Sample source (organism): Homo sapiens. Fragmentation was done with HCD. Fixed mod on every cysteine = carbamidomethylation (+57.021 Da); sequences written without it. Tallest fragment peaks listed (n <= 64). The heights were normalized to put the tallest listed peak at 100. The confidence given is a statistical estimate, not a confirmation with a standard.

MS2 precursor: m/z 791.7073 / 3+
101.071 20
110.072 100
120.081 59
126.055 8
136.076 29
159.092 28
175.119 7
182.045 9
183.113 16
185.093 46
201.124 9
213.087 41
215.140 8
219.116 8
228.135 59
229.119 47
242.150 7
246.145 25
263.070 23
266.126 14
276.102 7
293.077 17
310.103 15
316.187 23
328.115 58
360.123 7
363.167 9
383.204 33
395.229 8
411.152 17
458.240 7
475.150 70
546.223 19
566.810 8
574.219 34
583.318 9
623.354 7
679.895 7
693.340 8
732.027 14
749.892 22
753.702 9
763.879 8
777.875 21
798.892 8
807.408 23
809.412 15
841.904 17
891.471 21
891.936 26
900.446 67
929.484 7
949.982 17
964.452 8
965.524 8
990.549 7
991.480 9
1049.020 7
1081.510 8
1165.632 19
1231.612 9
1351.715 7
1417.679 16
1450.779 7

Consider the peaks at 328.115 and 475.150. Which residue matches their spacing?
Gap 147.035: methionine (M) with oxidation, residue mass 147.035.

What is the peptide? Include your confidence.
DPDM(+15.99)VWDFWSLRPESLHQV
Match probability: 0.99
Could also be: n/a

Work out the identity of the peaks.
* 110.072 = Imm-H
* 475.150 = b4
* 900.446 = y14^2
* 120.081 = Imm-F
* 228.135 = y2-H2O
* 328.115 = b3
* 229.119 = y2-NH3
* 185.093 = a2
* 213.087 = b2
* 574.219 = b5
* 383.204 = y3
* 159.092 = Imm-W
* 891.936 = y14-NH3^2
* 246.145 = y2
* 807.408 = y13^2
* 263.070 = internal DM(+15.99)
* 749.892 = y12^2
* 101.071 = Imm-Q
* 546.223 = a5
* 1165.632 = y10
* 949.982 = y15^2
* 411.152 = b4-CH4SO
* 183.113 = internal SL-H2O
* 809.412 = y7
* 310.103 = b3-H2O
* 266.126 = internal HQ
* 201.124 = internal SL
* 583.318 = y5
* 965.524 = y8
* 798.892 = y13-NH3^2
* 360.123 = internal PDM(+15.99)
* 1351.715 = y11